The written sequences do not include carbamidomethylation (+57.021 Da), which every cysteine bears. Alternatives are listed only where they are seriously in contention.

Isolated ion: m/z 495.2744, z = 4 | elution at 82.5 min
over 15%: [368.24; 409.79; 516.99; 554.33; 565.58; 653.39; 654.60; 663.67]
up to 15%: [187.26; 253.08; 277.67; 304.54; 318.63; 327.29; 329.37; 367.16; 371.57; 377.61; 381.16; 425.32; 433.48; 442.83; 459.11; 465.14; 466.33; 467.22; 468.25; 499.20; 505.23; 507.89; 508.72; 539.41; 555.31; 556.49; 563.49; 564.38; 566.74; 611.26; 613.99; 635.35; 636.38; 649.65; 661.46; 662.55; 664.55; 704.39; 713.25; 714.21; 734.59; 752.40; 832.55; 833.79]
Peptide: DHAGIPLKISPPVVSYRE (very high)
PTMs: none
Molecular formula: C90H144N24O26
Calculated mass: 1977.0684 Da
Precursor error: +0.1 ppm
Backbone bonds with an ion: 7 of 17
Protein: Elongation factor 2 (eft201, O14460)
Ions assigned: y4²⁺ = 277.67; y5²⁺ = 327.29; b12³⁺ = 409.79; a5 = 466.33; y3 = 467.22; y3 isotope = 468.25; b10-H2O²⁺ = 507.89; b10²⁺ = 516.99; y4 = 554.33; y4 isotope = 555.31; b11²⁺ = 565.58; b12²⁺ = 613.99; y5-H2O = 635.35; y5 = 653.39; b13²⁺ = 663.67; b14²⁺ = 713.25; b8 = 832.55

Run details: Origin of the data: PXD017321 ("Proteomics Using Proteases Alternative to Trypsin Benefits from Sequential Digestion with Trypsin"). Derived from Schizosaccharomyces pombe OY26. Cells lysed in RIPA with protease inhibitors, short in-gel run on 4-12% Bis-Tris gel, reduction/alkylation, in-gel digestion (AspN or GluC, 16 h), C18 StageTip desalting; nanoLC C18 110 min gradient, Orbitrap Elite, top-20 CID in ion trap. The proteins underwent Glu-C digestion. For these measurements the instrument was LTQ Orbitrap Elite and fragmentation was done by CID. Fragments were measured at unit resolution, so match them within 0.5 m/z.